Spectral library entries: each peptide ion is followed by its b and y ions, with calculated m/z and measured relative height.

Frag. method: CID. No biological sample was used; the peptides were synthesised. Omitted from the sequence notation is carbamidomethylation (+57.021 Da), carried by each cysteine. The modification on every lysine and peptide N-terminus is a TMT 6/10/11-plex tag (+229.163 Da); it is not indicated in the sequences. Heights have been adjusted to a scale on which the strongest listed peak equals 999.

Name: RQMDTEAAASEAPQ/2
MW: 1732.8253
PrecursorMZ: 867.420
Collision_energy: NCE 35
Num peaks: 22
244.129 30 y2
315.166 30 y3
386.271 20 b1
514.330 20 b2
531.241 50 y5
566.785 120 b8²⁺
602.278 190 y6
645.370 110 b3
673.315 10 y7
710.340 959 b11²⁺
744.352 20 y8
745.859 999 b12²⁺
760.397 360 b4
794.385 310 b13²⁺
974.443 30 y10
990.488 100 b6
1061.525 70 b7
1132.562 120 b8
1203.599 170 b9
1290.631 30 b10
1419.674 140 b11
1490.711 390 b12

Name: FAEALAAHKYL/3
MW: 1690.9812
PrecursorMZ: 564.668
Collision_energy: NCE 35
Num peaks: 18
295.165 23 y2
377.239 23 b1
395.245 465 y4²⁺
430.763 139 y5²⁺
448.276 23 b2
520.790 999 b8²⁺
522.824 70 y7²⁺
577.318 139 b3
648.355 465 b4
652.423 604 y3
658.382 46 y10²⁺
699.419 46 b9²⁺
761.440 349 b5
789.482 372 y4
832.477 349 b6
860.519 139 y5
903.514 581 b7
931.556 70 y6

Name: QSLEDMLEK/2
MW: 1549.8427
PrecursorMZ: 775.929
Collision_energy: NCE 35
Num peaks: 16
358.229 210 b1
376.276 300 y1
445.261 120 b2
505.318 200 y2
558.345 140 b3
618.402 160 y3
687.387 260 b4
749.443 999 y4
802.414 939 b5
864.470 260 y5
933.455 150 b6
993.512 180 y6
1046.539 130 b7
1106.596 90 y7
1175.582 280 b8
1193.629 380 y8

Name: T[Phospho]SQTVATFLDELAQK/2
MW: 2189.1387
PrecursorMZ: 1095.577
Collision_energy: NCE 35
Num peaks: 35
376.276 280 y1
411.184 150 b1
498.216 20 b2
504.334 170 y2
523.308 40 y7²⁺
575.371 260 y3
626.275 140 b3
647.366 40 y9²⁺
682.885 60 y10²⁺
688.456 250 y4
727.323 20 b4
732.419 10 y11²⁺
782.943 30 y12²⁺
817.498 999 y5
826.391 100 b5
846.972 10 y13²⁺
890.488 70 y14²⁺
897.428 290 b6
932.525 350 y6
998.476 50 b7
1045.609 869 y7
1145.544 40 b8
1192.677 370 y8
1258.628 120 b9
1293.725 549 y9
1364.762 819 y10
1373.655 360 b10
1463.831 170 y11
1502.698 110 b11
1564.878 210 y12
1615.782 70 b12
1686.819 60 b13
1692.937 80 y13
1779.969 460 y14
1814.877 110 b14

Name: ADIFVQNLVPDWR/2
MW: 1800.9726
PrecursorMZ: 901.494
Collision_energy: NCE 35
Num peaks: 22
301.207 30 b1
361.198 999 y2
416.234 350 b2
476.225 20 y3
529.318 150 b3
573.278 290 y4
672.346 140 y5
676.387 210 b4
751.394 10 y12²⁺
775.455 240 b5
785.430 40 y6
903.514 30 b6
1017.557 130 b7
1027.532 110 y8
1126.600 70 y9
1130.641 310 b8
1229.709 729 b9
1273.669 150 y10
1386.753 230 y11
1441.789 649 b11
1501.780 40 y12
1627.868 40 b12

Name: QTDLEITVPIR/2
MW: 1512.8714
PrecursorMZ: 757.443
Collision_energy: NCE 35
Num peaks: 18
358.229 160 b1
385.256 170 y3
459.276 60 b2
484.324 70 y4
574.303 999 b3
585.372 90 y5
687.387 110 b4
698.456 420 y6
816.430 440 b5
827.499 90 y7
929.514 140 b6
940.583 939 y8
1030.562 150 b7
1055.609 120 y9
1129.630 160 b8
1156.657 290 y10
1226.683 10 b9
1339.767 70 b10

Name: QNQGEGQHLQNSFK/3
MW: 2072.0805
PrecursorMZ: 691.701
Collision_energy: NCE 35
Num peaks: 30
358.229 30 b1
376.276 160 y1
472.272 40 b2
483.285 20 y6²⁺
523.344 220 y2
551.814 190 y7²⁺
554.770 999 b8²⁺
600.330 80 b3
610.376 300 y3
611.312 599 b9²⁺
615.843 10 y8²⁺
644.354 200 y9²⁺
657.352 60 b4
675.342 569 b10²⁺
708.875 20 y10²⁺
724.419 460 y4
732.363 250 b11²⁺
737.386 30 y11²⁺
775.879 90 b12²⁺
786.394 250 b5
801.415 10 y12²⁺
843.416 70 b6
849.413 70 b13²⁺
852.478 579 y5
858.437 60 y13²⁺
965.562 320 y6
971.474 500 b7
1102.621 30 y7
1108.533 100 b8
1221.617 30 b9

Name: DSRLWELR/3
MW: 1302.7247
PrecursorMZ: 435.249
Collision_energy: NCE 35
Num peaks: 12
175.119 30 y1
288.203 230 y2
294.669 30 b3²⁺
345.197 410 b1
351.211 10 b4²⁺
417.246 20 y3
444.250 20 b5²⁺
480.275 999 y7²⁺
508.772 260 b6²⁺
565.314 60 b7²⁺
603.325 30 y4
716.409 30 y5

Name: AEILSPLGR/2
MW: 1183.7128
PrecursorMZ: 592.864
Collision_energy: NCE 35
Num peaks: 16
175.119 80 y1
232.140 30 y2
301.207 270 b1
345.224 10 y3
430.250 819 b2
442.277 260 y4
529.309 340 y5
543.334 509 b3
642.393 420 y6
656.418 599 b4
743.450 999 b5
755.477 719 y7
840.503 20 b6
884.520 470 y8
953.587 280 b7
1010.608 260 b8